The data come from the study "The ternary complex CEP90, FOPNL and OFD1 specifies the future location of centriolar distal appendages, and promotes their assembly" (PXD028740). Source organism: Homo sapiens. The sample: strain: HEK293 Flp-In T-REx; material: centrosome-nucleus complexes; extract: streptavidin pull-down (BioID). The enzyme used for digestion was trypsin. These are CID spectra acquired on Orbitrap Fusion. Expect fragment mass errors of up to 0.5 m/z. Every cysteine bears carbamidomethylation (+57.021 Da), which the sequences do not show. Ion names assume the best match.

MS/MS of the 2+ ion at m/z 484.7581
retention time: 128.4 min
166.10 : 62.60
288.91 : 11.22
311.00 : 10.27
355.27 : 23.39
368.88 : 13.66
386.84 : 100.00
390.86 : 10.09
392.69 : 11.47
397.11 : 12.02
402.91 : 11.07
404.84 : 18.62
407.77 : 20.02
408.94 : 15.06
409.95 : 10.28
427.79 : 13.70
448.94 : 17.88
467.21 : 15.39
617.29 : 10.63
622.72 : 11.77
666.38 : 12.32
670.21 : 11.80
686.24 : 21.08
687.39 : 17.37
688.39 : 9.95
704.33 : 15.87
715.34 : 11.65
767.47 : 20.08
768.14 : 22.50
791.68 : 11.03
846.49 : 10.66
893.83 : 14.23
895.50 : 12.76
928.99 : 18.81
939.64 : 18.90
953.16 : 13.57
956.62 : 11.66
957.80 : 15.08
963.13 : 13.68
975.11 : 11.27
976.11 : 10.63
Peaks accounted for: y1 at 166.10 | y4 at 467.21 | b3 at 355.27 | b5 at 617.29 | b6 at 704.33 | b6-H2O at 686.24
Candidate sequences: {"QLIFDSVF": 0.98}
Precursor mass error: +0.2 ppm | Bonds covered: 5 of 7 | Organism: Homo sapiens | Measured neutral mass: 967.502 Da | Residues whose order the peaks leave open: Q1-I3